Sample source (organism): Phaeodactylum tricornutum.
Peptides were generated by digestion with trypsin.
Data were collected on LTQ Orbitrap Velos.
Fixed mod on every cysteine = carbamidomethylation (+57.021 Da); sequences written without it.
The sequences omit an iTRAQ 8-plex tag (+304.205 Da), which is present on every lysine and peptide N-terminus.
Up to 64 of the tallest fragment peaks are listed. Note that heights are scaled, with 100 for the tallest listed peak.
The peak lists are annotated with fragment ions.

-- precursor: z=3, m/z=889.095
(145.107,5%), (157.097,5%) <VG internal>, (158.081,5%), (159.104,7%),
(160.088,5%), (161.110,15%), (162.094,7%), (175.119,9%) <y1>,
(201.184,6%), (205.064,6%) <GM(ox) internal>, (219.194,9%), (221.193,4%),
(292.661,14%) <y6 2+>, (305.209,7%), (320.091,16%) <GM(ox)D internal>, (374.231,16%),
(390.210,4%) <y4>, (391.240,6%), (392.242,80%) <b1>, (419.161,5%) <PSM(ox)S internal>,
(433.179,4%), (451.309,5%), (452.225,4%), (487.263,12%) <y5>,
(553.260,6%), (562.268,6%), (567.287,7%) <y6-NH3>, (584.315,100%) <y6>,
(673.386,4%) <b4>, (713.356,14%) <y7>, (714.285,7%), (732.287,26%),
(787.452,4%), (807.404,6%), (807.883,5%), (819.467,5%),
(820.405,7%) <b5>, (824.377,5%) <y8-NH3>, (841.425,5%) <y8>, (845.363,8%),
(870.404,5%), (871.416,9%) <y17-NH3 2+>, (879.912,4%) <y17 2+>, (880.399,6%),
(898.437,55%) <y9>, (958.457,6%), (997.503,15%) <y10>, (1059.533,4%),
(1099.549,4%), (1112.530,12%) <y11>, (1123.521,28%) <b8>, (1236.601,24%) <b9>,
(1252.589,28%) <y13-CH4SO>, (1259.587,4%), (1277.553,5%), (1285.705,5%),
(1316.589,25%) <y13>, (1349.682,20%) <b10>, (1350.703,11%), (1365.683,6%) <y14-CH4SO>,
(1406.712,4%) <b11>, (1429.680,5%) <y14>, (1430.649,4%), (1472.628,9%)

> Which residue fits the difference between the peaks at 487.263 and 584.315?
The step is 97.052; proline (P) has residue mass 97.053 and matches it.

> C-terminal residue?
Arginine [R].

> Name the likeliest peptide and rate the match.
SPPSM(ox)STDLIGM(ox)DVGQEPPSGAR
Confidence in the match: high

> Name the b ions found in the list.
b1, b4, b5, b8, b9, b10 and b11.